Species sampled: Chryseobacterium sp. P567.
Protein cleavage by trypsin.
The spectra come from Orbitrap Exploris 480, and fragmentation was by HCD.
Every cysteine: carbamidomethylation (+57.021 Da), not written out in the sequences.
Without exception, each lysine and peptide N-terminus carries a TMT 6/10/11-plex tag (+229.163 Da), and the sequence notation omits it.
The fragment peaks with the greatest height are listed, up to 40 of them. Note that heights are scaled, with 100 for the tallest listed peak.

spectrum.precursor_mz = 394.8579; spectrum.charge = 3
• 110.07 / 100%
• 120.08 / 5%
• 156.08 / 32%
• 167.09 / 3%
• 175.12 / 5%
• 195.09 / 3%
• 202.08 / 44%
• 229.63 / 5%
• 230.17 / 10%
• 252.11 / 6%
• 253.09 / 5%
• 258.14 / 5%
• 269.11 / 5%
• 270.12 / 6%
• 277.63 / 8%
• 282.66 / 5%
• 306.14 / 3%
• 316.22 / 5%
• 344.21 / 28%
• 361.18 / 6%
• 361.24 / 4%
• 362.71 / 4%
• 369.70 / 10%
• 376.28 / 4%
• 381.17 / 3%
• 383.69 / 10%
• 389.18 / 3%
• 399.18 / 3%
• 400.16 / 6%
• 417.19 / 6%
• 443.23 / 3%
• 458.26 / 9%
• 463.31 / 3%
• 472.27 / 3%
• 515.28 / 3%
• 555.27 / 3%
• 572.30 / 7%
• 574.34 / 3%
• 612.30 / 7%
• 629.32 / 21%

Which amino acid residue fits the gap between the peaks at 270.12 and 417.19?
The residue mass of phenylalanine (F) is 147.07, which matches the gap of 147.07.

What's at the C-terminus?
That is histidine (H).

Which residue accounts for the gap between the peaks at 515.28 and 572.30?
The observed gap, 57.02, agrees with the residue mass of glycine (G), 57.02.

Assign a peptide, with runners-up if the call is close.
1. NNGGGHFNH, confident

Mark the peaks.
immonium H (110.07); y1 (156.08); b1 (344.21); b5 (629.32); b6++ (383.69); tag ion (230.17); b2 (458.26); y4++ (277.63); b4 (572.30); b5-NH3 (612.30); y2 (270.12); y2-H2O (252.11); y3-NH3 (400.16); y3 (417.19); immonium F (120.08); y2-NH3 (253.09); a1 (316.22); y4-NH3++ (269.11); internal GH (195.09); b4-NH3 (555.27); y3-H2O (399.18); precursor-NH3+++ (389.18); internal GH-CO (167.09); y5++ (306.14); b3 (515.28)

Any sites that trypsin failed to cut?
None were missed.

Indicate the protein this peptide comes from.
Superoxide dismutase (EG352_01015, A0A1Z3VZN5, Chryseobacterium indologenes), residues 70 to 78; number of other genes with the same peptide: 5.

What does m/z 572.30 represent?
Assignment for m/z 572.30: b4, i.e. the first 4 residues (NNGG), charge 1+.

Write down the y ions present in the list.
y1, y2, y3, y4 and y5.